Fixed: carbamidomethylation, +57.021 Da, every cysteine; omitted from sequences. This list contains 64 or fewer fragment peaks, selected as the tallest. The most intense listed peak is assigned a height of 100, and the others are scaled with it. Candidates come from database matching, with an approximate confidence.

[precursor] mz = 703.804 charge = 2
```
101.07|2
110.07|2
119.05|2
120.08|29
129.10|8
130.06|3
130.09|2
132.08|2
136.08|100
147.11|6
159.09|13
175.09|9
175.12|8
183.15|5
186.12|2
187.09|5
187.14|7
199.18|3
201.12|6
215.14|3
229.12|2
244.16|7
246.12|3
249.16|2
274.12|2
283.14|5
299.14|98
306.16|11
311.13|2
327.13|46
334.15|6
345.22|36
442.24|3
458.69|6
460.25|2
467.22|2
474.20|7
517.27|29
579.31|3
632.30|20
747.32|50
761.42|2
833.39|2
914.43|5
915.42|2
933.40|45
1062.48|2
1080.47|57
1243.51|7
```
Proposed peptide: YYFWDDGN[Deamidated]GLR - confident
Mods: deamidation on N8
Chemical formula: C66H83N15O20
Calculated mass: 1405.5939 Da
Explained intensity: 83%
Observed mass: 1405.593 Da
Fragment assignments: 120.08 Imm-F | 136.08 Imm-Y | 159.09 Imm-W | 175.12 y1 | 299.14 a2 | 306.16 int. FW-CO | 327.13 b2 | 334.15 int. FW | 345.22 y3 | 442.24 y4-H2O | 458.69 y8-NH3++ | 460.25 y4 | 474.20 b3 | 517.27 y5 | 632.30 y6 | 747.32 y7 | 933.40 y8 | 1080.47 y9

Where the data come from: Sample details: material: salivary glands (mature females); extract: soluble protein, trypsin digest. Enzymatic digestion was performed using trypsin. Acquisition instrument: Q Exactive Plus.